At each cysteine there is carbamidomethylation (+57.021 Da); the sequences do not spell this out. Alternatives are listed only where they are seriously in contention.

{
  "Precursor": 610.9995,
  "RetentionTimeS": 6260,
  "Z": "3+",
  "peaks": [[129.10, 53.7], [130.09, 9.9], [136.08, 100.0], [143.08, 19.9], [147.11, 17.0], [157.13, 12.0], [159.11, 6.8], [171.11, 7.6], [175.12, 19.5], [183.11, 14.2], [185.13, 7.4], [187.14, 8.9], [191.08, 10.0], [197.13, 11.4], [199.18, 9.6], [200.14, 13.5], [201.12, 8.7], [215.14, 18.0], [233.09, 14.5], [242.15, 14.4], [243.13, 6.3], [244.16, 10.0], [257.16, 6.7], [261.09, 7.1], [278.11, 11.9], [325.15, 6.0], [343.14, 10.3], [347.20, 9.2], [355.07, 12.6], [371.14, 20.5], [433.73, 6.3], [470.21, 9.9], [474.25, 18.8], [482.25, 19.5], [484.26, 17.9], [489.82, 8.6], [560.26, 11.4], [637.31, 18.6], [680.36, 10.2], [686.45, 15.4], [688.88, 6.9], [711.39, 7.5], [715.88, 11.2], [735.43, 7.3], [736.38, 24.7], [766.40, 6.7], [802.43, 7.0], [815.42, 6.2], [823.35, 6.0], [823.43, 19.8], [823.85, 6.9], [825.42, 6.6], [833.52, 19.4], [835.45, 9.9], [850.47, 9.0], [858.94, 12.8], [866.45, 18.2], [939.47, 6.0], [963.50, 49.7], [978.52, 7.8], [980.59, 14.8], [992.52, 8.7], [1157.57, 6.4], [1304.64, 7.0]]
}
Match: QVDLGGGLKPPGFYVQR, probability 0.90
Precursor error: -1.2 ppm | Intensity explained: 28% | Source protein: E3 ubiquitin-protein ligase (HECTD1, A0A671UDV7) | Location: 2162-2178 | Taxon: Sparus aurata | Residues whose order the peaks leave open: Q1-V2, D3-K9, P11-Q16
Fragment matches:
136.08	immonium Y
175.12	y1
200.14	a2
325.15	b3-H2O
433.73	y7^2+
482.25	y8^2+
802.43	y15^2+
850.47	b9-H2O
866.45	y7
963.50	y8
Likely interfering peptide: YNSMSDSTHLFAFNNVQHATR/4 at m/z 610.78, with b2 278.11, y3 347.20, y4 484.26, y6 711.39, y7 825.42, y8 939.47, y10 1157.57, y11 1304.64

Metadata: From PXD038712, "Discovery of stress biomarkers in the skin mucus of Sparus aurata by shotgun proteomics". Sample from Sparus aurata. The peptides come from proteins digested with trypsin. Instrument = Q Exactive.